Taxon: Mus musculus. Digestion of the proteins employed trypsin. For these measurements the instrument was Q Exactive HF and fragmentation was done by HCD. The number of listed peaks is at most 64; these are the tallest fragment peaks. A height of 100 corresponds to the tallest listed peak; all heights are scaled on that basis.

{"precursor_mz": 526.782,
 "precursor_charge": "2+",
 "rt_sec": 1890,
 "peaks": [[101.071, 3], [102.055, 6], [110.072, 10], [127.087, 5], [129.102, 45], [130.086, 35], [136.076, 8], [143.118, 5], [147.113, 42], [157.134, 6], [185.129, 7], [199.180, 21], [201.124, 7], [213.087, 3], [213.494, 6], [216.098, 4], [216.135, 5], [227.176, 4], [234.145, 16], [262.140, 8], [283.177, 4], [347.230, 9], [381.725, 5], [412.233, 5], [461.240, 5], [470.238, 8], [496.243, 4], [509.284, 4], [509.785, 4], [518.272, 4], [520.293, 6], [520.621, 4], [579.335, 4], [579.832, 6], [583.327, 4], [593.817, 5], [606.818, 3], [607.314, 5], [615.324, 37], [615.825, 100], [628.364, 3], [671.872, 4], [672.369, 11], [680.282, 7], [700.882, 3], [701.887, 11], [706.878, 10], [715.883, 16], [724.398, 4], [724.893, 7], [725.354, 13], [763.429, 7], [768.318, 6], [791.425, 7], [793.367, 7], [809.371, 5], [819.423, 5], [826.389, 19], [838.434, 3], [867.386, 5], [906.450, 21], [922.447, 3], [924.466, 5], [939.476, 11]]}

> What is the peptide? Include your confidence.
LLNRMYDK
Reliability: 0.98

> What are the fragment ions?
129.102,y1-H2O
130.086,y1-NH3
136.076,imm. Y
147.113,y1
199.180,a2
227.176,b2
262.140,y2
461.240,y7-H2O^2
470.238,y7^2
518.272,precursor-NH3^2
628.364,b5
763.429,a6
791.425,b6
809.371,y6-NH3
826.389,y6
906.450,b7
922.447,y7-NH3
939.476,y7